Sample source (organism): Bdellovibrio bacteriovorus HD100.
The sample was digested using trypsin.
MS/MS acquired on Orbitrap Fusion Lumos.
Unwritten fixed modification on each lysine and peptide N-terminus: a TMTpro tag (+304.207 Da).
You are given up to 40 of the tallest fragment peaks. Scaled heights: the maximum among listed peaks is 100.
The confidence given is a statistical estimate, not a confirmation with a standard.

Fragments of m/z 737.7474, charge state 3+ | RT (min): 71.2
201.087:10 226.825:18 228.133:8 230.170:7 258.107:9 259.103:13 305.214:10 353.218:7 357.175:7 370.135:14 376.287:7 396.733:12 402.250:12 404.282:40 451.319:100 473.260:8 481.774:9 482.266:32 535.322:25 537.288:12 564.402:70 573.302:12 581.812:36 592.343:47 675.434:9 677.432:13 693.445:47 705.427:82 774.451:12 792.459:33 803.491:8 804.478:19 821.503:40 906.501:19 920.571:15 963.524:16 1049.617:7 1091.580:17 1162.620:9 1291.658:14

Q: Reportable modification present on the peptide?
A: None to report.

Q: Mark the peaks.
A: 201.087 (AE internal), 228.133 (VQ internal), 258.107 (QE internal), 259.103 (SNG internal), 305.214 (tag ion), 357.175 (EVQ internal), 376.287 (a1), 402.250 (y4-H2O 2+), 404.282 (b1), 451.319 (y1), 535.322 (b2), 564.402 (y2), 592.343 (b3), 675.434 (y3-H2O), 677.432 (a4), 693.445 (y3), 705.427 (b4), 774.451 (b5-H2O), 792.459 (b5), 803.491 (y4-H2O), 804.478 (y4-NH3), 821.503 (y4), 906.501 (b6), 920.571 (y5), 963.524 (b7), 1049.617 (y6), 1091.580 (b8), 1162.620 (b9), 1291.658 (b10)

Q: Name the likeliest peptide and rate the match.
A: VMGLSNGQAEVQELK - 0.99

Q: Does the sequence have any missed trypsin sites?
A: No missed sites.

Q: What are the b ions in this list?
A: b1, b2, b3, b4, b5, b6, b7, b8, b9 and b10.